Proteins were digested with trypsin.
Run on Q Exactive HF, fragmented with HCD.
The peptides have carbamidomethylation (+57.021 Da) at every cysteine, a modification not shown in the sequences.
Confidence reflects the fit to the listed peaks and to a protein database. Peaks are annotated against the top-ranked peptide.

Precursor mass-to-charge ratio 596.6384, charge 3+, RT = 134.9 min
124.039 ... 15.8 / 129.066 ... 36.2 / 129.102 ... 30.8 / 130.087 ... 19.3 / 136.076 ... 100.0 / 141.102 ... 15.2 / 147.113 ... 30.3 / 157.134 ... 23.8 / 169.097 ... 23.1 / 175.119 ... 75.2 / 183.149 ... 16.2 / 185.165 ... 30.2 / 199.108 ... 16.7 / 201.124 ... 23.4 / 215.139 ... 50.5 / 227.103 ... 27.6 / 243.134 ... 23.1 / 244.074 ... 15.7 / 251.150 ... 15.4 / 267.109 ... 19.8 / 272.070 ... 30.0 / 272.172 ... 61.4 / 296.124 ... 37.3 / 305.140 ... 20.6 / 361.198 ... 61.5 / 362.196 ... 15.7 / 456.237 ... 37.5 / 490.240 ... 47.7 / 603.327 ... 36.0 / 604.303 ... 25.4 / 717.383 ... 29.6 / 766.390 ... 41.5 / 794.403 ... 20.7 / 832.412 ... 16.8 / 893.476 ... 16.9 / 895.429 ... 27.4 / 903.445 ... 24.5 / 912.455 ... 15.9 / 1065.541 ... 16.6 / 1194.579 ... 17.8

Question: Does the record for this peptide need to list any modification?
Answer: No.

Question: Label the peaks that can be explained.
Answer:
136.076 imm(Y)
175.119 y1+
215.139 a2+
243.134 b2+
251.150 internal LH
267.109 internal HE
361.198 y2+
490.240 y3+
603.327 y4+
766.390 y5+
794.403 b7+
893.476 b8+
895.429 y6+
1065.541 y8+
1194.579 y9+

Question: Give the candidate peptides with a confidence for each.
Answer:
  LETLHEAVEYIEWR (99%)

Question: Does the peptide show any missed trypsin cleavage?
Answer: No.

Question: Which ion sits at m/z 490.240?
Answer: m/z 490.240 represents y3+, namely the last 3 residues (EWR), charge 1+.

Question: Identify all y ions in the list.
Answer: y1, y2, y3, y4, y5, y6, y8 and y9.

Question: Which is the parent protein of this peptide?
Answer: Leucine-rich PPR motif-containing protein, mitochondrial (mma-1, Q17974, Caenorhabditis elegans), residues 81 to 94.